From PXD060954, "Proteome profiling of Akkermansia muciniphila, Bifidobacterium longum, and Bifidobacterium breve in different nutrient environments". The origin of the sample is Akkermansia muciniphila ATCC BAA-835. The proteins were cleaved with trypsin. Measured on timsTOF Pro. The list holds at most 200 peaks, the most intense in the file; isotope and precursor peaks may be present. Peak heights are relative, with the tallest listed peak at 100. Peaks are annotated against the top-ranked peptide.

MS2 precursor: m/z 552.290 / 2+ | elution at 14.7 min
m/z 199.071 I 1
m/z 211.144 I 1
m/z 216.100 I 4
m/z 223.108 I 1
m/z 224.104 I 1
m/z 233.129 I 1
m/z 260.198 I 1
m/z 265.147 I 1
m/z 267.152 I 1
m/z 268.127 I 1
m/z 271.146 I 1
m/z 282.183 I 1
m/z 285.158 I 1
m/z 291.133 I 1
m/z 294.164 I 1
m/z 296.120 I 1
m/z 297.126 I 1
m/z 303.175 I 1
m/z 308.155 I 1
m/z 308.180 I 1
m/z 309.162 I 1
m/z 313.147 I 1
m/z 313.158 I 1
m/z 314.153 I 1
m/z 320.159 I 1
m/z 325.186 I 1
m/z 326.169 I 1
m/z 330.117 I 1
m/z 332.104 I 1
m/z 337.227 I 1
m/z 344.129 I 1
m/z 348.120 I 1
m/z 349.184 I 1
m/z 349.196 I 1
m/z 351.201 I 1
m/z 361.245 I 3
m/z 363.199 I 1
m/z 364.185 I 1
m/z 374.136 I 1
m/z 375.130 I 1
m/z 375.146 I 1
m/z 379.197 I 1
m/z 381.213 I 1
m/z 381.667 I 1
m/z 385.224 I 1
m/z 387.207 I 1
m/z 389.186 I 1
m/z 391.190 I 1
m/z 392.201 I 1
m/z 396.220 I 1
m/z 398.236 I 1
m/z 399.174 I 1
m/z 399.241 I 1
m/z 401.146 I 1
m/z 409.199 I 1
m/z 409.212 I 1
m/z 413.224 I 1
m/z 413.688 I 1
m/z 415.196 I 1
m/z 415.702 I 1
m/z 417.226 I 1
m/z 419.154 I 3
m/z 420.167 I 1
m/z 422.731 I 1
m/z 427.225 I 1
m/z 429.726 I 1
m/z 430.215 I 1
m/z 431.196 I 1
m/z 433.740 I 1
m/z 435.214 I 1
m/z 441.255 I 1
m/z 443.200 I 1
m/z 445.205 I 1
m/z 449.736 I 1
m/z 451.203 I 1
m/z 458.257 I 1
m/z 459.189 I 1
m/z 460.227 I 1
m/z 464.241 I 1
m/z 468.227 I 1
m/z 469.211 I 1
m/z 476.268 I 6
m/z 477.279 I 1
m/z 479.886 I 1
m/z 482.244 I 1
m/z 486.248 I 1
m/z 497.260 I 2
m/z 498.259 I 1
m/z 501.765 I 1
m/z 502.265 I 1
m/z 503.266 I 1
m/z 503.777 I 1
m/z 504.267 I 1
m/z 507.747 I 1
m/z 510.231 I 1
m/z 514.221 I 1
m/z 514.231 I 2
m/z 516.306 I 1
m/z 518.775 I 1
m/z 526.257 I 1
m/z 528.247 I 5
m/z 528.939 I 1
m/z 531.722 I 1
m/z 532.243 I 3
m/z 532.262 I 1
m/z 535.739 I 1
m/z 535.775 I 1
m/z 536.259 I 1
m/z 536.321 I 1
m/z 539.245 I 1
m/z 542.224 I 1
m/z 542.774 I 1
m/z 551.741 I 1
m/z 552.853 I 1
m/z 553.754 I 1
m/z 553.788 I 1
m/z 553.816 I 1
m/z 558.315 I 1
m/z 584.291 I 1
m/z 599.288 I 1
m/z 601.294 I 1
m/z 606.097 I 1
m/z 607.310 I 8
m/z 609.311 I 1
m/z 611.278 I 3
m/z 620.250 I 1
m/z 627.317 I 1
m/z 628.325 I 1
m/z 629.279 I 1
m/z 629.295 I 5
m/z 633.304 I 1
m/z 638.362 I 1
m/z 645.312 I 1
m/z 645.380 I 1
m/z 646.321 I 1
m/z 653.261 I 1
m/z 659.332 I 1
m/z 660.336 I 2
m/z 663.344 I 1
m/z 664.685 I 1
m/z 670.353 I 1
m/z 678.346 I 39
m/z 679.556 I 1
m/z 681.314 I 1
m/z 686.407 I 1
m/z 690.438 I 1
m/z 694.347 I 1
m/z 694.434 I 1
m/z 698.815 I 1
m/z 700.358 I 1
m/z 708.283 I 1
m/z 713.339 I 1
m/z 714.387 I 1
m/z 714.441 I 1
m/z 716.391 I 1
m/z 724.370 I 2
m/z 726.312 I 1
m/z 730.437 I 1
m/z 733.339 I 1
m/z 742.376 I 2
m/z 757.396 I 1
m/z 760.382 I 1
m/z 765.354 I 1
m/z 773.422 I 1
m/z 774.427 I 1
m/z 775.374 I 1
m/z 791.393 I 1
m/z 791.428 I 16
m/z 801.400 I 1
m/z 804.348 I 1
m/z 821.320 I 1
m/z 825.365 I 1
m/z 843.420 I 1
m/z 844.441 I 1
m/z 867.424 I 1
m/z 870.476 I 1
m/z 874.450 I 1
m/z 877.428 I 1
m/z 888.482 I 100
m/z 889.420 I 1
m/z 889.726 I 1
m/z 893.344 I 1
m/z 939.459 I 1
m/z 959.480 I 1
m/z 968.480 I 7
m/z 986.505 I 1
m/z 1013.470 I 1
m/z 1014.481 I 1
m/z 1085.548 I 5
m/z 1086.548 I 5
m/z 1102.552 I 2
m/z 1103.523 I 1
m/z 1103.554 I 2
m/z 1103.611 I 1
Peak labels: 199.071 -> b2-NH3+ | 211.144 -> internal PI | 216.100 -> b2+ | 260.198 -> y2+ | 285.158 -> a3+ | 296.120 -> b3-NH3+ | 313.147 -> b3+ | 325.186 -> internal NPI | 348.120 -> internal MDT | 361.245 -> y3+ | 387.207 -> y7-H2O++ | 396.220 -> y7++ | 409.212 -> b4-NH3+ | 431.196 -> internal IAMD | 458.257 -> y4-H2O+ | 476.268 -> y4+ | 501.765 -> y9++ | 502.265 -> y9++ 13C | 528.247 -> internal PIAMD | 607.310 -> y5+ | 611.278 -> b6-NH3+ | 629.295 -> internal PIAMDT | 660.336 -> y6-H2O+ | 678.346 -> y6+ | 726.312 -> b7-NH3+ | 773.422 -> y7-H2O+ | 774.427 -> y7-H2O+ 13C | 791.428 -> y7+ | 870.476 -> y8-H2O+ | 888.482 -> y8+ | 939.459 -> b9-H2O+
Leading candidate: TNPIAMDTIK
Estimated confidence: 99%
Mods: none
Monoisotopic mass: 1102.5692 Da
Cleavages seen: 8 of 9
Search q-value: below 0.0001
Organism: Akkermansia muciniphila
Precursor neutral mass: 1102.565 Da
Residues the ladder does not order: I9-K10